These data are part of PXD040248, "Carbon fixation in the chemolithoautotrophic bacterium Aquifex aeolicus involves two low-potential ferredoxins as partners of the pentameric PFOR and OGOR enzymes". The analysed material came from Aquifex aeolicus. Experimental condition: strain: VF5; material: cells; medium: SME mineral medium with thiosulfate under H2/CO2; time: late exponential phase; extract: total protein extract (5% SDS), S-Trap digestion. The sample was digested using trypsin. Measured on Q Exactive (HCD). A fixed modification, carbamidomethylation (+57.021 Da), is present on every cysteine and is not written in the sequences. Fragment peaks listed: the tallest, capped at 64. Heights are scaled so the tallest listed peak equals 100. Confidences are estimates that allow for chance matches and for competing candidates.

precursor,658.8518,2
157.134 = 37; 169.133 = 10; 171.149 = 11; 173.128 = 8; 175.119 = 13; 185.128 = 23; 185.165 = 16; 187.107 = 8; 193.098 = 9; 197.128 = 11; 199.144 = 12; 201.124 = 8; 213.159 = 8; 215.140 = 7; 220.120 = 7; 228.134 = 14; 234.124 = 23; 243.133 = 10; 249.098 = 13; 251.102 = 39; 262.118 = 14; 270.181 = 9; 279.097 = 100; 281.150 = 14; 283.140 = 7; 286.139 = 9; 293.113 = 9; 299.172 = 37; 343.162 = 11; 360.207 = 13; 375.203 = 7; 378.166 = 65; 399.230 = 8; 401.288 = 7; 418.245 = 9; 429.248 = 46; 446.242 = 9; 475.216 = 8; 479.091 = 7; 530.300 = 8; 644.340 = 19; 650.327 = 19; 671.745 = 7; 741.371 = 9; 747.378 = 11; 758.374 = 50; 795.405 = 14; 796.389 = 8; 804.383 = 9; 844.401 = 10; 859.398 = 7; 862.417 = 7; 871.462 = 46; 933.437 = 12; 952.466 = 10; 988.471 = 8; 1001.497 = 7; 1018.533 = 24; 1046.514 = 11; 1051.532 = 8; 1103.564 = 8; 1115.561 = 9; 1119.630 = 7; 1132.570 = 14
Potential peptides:
1) ALNFLNNTPNAK - 0.99
Mods: none
Chemical formula: C58H93N17O18
Mass error: +0.5 ppm
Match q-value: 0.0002
Protein: Formate dehydrogenase alpha subunit (fdoG, O67146)
Neutral mass: 1315.689 Da
Specificity: one end was not made by the enzyme
Fragment annotation: 157.134 [a2]; 185.128 [b2]; 201.124 [y2-17]; 283.140 [internal PNA]; 299.172 [b3]; 375.203 [internal LNF]; 418.245 [a4]; 429.248 [y4]; 446.242 [b4]; 530.300 [y5]; 644.340 [y6]; 650.327 [precursor-17(2+)]; 758.374 [y7]; 871.462 [y8]; 1001.497 [y9-17]; 1018.533 [y9]; 1115.561 [y10-17]; 1132.570 [y10]